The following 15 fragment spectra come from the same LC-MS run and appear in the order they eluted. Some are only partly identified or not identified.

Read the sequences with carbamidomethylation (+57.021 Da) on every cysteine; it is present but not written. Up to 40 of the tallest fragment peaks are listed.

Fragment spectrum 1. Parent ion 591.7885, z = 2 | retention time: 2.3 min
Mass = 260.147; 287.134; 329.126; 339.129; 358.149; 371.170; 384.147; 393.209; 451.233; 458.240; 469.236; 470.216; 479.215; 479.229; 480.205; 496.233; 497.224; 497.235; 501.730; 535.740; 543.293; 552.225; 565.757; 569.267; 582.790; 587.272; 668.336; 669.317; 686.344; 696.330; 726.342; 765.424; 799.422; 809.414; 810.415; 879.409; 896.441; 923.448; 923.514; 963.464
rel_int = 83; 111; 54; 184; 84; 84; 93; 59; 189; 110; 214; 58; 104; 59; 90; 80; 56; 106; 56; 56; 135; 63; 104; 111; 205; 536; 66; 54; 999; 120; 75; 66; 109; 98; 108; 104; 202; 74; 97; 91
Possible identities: no peptide assigned

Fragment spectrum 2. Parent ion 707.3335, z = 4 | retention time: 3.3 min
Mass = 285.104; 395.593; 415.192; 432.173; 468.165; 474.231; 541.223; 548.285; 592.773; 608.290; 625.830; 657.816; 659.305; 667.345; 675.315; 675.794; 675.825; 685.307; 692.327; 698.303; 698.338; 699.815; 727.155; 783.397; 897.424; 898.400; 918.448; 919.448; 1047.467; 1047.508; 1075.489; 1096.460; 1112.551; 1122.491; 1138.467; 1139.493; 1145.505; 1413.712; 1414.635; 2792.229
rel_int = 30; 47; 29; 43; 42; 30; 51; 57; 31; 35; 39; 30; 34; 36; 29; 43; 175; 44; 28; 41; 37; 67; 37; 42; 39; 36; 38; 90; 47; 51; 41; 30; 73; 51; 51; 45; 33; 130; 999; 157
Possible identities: unidentified

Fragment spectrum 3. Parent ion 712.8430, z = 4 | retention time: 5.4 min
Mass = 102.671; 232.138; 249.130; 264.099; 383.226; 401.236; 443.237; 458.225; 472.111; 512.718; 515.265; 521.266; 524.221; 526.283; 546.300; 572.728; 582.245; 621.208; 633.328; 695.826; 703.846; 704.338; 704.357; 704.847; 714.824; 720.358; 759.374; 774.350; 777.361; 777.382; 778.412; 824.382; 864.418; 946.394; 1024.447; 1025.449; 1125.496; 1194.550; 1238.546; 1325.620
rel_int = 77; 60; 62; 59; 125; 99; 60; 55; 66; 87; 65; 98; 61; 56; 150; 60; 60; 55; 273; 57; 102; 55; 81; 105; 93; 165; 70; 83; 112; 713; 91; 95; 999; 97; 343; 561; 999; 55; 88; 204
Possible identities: no peptide assigned

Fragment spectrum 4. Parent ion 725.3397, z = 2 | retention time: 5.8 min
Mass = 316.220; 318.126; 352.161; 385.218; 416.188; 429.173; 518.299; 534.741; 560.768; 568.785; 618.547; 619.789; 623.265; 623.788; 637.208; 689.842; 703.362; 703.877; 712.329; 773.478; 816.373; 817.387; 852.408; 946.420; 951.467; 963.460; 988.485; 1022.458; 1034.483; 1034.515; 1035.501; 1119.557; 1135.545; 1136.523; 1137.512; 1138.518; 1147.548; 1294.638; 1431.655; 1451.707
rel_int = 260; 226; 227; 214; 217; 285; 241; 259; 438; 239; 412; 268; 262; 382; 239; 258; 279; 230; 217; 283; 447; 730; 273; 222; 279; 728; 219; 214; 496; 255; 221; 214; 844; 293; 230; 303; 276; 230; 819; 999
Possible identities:
- WQTAFSETNTHK: strong
Formula: C64H92N18O21 | Precursor mass error: -2.5 ppm | Protein: Plasma serine protease inhibitor (Serpina5, P70458) | Taxon: Mus musculus | Stretches of unproven order: W1-Q2, S6-N9, T10-K12
Fragment ions:
318.126,internal SET
385.218,y3+
416.188,b3+
623.788,y11-NH3++
712.329,y6-NH3+
816.373,y7+
946.420,y8-NH3+
963.460,y8+
1034.483,y9+
1135.545,y10+

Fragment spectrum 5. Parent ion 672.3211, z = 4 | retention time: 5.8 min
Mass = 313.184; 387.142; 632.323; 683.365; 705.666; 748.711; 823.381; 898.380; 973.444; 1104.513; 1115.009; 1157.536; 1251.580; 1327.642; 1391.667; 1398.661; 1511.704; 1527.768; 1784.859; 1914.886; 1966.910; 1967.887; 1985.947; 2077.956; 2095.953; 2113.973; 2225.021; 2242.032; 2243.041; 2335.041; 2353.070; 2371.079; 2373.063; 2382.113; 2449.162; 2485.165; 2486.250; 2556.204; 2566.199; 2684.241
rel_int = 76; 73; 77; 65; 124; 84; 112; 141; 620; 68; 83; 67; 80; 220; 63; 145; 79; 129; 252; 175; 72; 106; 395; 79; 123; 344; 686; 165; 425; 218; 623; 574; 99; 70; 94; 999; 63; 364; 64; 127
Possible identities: none found

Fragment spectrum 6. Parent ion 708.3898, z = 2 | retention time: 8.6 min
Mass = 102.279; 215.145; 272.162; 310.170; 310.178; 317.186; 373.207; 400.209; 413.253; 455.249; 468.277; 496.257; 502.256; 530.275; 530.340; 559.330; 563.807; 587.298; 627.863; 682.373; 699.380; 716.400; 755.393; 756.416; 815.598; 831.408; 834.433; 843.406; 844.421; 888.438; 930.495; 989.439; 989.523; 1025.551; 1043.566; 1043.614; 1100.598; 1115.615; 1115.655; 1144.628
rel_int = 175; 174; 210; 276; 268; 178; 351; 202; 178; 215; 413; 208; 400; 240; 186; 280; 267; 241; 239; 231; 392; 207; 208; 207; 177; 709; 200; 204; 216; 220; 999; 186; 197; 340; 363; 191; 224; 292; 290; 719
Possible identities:
- DKEPLISFLEPK: weak
- DKEPLISFLPEK: very weak
Fragment ions for the leading candidate:
373.207,y3+
468.277,y4-H2O+
699.380,p-H2O++
930.495,b8+
1025.551,b9-H2O+
1043.566,b9+
1043.614,y9+

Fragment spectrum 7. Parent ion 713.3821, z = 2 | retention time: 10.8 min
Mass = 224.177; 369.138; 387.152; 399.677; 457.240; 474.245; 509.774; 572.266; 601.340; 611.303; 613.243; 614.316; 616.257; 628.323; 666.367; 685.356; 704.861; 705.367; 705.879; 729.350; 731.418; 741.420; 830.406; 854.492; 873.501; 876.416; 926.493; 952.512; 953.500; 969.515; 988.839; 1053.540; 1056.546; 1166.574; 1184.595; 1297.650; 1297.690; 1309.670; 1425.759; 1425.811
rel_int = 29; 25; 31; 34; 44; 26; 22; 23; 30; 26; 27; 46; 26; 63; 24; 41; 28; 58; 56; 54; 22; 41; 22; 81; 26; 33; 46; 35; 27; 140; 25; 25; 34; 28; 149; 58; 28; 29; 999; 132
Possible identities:
- KLEEQIIDFYK: very strong
Formula: C67H104N14O20 | Precursor mass error: -3.8 ppm | Protein: Septin-14 (Septin14, Q9DA97) | Taxon: Mus musculus | Stretches of unproven order: F9-K11
Fragment ions:
224.177,b2-H2O+
457.240,y3+
572.266,y4+
611.303,b5-NH3+
628.323,b5+
685.356,y5+
704.861,p-NH3++
741.420,b6+
854.492,b7+
926.493,y7+
969.515,b8+
1166.574,y9-H2O+
1184.595,y9+
1297.650,y10+
1425.759,p+

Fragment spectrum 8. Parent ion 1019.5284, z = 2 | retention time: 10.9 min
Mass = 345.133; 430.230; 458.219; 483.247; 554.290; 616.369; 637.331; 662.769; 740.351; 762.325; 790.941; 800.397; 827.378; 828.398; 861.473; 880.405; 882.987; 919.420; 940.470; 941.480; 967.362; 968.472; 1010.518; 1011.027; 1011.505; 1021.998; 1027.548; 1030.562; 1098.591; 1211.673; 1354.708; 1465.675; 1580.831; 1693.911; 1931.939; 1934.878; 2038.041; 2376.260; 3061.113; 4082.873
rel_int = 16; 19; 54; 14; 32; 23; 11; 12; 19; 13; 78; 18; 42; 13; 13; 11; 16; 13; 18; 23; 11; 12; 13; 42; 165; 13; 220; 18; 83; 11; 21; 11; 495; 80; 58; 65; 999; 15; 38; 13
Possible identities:
- SGEALPQGSLAPAQDSQLIR: strong
Formula: C86H144N26O31 | Precursor mass error: -3.4 ppm | Protein: Ubiquilin-3 (Ubqln3, Q8C5U9) | Taxon: Mus musculus | Stretches of unproven order: S1-E3, P6-G8, P12-D15, S16-R20
Fragment ions:
345.133,b4+
430.230,a5+
458.219,b5+
554.290,internal PQGSLA
616.369,y5+
740.351,b8+
827.378,b9+
882.987,y17++
940.470,b10+
1010.518,p-H2O++
1011.027,p-NH3++
1011.505,b11+
1027.548,y9+
1098.591,y10+
1211.673,y11+
1580.831,y15+
1693.911,y16+
2038.041,p+

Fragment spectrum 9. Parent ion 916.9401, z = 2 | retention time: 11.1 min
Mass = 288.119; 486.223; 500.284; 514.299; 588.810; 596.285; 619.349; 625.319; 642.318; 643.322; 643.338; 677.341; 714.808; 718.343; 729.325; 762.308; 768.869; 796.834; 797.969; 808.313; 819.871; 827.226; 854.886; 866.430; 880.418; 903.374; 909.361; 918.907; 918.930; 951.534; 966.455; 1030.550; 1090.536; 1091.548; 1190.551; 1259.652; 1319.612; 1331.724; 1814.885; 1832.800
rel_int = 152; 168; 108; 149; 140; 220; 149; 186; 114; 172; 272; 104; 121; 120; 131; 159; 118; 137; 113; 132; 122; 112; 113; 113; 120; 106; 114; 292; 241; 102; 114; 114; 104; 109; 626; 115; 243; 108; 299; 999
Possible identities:
- TEGLLEPQCADAPLYR: strong
Formula: C79H125N21O27S | Precursor mass error: -6.4 ppm | Protein: Coiled-coil domain-containing protein 117 (Ccdc117, Q6PB51) | Taxon: Mus musculus | Stretches of unproven order: E2-G3, P7-D11, A12-R16
Fragment ions:
288.119,b3+
619.349,y5+
625.319,b6-H2O+
643.322,b6+
866.430,y15++
1190.551,y10+
1319.612,y11+

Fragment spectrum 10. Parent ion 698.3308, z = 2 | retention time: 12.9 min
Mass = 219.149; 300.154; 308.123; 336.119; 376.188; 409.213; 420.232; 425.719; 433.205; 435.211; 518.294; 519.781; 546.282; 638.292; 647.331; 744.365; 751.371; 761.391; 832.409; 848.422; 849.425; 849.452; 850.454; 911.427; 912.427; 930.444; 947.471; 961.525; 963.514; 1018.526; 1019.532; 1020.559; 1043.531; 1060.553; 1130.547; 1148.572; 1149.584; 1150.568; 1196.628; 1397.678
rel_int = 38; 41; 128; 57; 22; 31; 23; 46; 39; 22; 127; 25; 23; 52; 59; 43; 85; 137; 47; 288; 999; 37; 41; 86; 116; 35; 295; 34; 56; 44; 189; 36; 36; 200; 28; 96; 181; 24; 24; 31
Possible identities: none found

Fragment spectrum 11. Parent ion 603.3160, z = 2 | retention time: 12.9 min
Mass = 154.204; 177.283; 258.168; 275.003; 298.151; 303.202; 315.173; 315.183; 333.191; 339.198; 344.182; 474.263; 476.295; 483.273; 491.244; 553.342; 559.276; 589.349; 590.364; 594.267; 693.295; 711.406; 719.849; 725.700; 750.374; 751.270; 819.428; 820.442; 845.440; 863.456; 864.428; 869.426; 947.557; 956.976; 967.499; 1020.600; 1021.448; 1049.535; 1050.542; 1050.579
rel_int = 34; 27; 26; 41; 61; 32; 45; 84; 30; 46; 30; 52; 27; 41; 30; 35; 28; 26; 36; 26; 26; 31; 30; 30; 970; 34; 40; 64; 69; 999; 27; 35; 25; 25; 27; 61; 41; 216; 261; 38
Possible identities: unidentified

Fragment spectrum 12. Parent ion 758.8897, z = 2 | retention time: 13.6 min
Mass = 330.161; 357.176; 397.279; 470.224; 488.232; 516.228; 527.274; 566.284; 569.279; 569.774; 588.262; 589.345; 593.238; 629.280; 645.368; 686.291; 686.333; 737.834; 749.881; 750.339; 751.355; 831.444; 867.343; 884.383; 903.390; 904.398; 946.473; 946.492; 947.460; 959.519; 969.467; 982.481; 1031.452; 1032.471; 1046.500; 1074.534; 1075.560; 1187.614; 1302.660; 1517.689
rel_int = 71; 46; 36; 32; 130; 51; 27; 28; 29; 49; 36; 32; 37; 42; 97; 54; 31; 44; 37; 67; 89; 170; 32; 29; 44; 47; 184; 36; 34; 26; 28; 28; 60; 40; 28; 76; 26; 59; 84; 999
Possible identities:
- TLDLQDWGTALQR: very strong
Formula: C66H105N19O22 | Precursor mass error: -2.2 ppm | Protein: Anti-Muellerian hormone type-2 receptor (Amhr2, Q8K592) | Taxon: Mus musculus | Stretches of unproven order: T1-D3, G8-R13
Fragment ions:
330.161,b3+
357.176,internal DLQ
645.368,y6+
686.333,b6+
749.881,p-H2O++
831.444,y7+
946.473,y8+
1074.534,y9+
1187.614,y10+

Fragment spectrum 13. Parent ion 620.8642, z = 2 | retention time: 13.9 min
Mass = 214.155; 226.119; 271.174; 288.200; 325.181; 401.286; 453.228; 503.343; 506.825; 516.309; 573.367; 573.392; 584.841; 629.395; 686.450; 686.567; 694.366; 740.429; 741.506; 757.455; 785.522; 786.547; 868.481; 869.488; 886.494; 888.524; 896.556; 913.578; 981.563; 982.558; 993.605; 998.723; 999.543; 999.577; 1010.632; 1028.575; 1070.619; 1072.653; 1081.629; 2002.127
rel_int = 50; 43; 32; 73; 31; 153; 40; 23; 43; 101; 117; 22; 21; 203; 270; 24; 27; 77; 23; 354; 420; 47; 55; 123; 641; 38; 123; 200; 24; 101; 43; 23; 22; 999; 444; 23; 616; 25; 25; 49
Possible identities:
- TEPQVLATLLR: very strong
Formula: C55H97N15O17 | Precursor mass error: -3.9 ppm | Protein: Importin-4 (Ipo4, Q8VI75) | Taxon: Mus musculus | Stretches of unproven order: T1-E2, A7-T8, L10-R11
Fragment ions:
271.174,y2-NH3+
288.200,y2+
401.286,y3+
573.367,y5+
686.450,y6+
785.522,y7+
896.556,y8-NH3+
913.578,y8+
993.605,y9-NH3+
1010.632,y9+

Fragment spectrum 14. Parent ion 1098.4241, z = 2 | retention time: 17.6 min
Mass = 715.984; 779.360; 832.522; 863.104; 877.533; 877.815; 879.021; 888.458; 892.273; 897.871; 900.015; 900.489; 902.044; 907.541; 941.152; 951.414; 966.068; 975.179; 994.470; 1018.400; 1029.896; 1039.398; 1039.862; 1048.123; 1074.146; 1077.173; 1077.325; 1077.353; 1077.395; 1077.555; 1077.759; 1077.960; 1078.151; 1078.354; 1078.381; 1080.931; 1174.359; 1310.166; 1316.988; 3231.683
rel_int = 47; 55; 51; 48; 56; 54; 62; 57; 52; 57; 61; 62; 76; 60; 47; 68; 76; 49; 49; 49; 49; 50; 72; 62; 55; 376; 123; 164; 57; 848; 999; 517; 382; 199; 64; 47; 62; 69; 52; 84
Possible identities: unassigned

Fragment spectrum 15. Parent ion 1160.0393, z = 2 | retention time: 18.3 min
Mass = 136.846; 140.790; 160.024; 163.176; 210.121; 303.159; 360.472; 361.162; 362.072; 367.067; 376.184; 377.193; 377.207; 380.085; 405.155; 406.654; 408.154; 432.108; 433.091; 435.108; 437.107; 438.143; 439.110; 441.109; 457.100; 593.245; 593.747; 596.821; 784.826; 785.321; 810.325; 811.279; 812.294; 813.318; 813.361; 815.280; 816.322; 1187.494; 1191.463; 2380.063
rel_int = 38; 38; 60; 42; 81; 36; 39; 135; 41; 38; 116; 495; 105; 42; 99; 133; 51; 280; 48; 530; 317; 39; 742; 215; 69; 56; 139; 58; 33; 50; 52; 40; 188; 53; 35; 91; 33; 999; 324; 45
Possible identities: no confident match

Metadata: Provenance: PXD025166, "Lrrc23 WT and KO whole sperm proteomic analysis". Taxonomy: Mus musculus. The study asks how loss of LRRC23, a protein needed to stabilise the sperm axoneme, changes the sperm proteome. Whole sperm from Lrrc23 wild-type and knockout mice were compared by label-free proteomics, one run per genotype. Experimental condition: material: sperm; genotype: wild type; extract: urea lysate, trypsin digest. Proteolysis was carried out with trypsin. The instrument used was timsTOF Pro.